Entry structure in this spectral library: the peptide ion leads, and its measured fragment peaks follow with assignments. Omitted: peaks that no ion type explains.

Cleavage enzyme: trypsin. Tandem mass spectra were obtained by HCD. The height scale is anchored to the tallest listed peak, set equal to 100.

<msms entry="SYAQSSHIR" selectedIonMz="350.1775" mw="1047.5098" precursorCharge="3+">
<m_z>223.108 599.326 136.076 355.683 355.191 175.119 200.104 512.293 110.072 710.362 399.713 207.112 288.203 425.266 727.382 251.103 300.165 213.135 235.108 798.424 364.195 581.315 101.071 582.302 312.132 291.164 172.108</m_z>
<rel_int>100 70 36 27 17 16 15 13 9 9 8 7 7 7 6 6 5 4 4 3 3 3 3 3 2 2 1</rel_int>
<assignment>"a2" "y5" "imm(Y)" "y6-NH3²⁺" "y6-H2O²⁺" "y1" "internal AQ" "y4" "imm(H)" "y6-NH3" "y7²⁺" "internal YA-CO" "y2" "y3" "y6" "b2" "y5²⁺" "y3²⁺" "internal YA" "y7" "y6²⁺" "y5-H2O" "imm(Q)" "y5-NH3" "internal SSH" "y5-H2O²⁺" "internal AQ-CO"</assignment>
</msms>
Match probability: 0.99

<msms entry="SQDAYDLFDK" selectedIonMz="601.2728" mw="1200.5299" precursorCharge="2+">
<m_z>986.446 216.098 120.081 136.076 409.209 129.102 147.113 637.321 871.412 262.139 522.293 800.381 465.161 331.124 1097.489 199.072 314.099 101.072 130.087 350.135 198.088</m_z>
<rel_int>100 84 57 52 44 39 37 36 34 34 33 33 28 27 27 19 17 15 13 10 9</rel_int>
<assignment>"y8" "b2" "imm(F)" "imm(Y)" "y3" "y1-H2O" "y1" "y5" "y7" "y2" "y4" "y6" "internal DAYD" "b3" "y9-NH3" "b2-NH3" "b3-NH3" "imm(Q)" "y1-NH3" "internal DAY" "b2-H2O"</assignment>
</msms>
Match probability: 0.99

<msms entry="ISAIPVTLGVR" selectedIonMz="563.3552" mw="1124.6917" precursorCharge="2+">
<m_z>741.461 254.150 272.160 201.123 183.113 357.248 925.582 371.233 1012.617 173.128 175.119 545.337 244.166 854.552 385.245</m_z>
<rel_int>100 43 22 14 13 10 9 8 8 8 7 6 4 3 3</rel_int>
<assignment>"y7" "b3-H2O" "b3" "b2" "b2-H2O" "a4" "y9" "y7²⁺" "y10" "a2" "y1" "y5" "a3" "y8" "b4"</assignment>
</msms>
Match probability: 0.99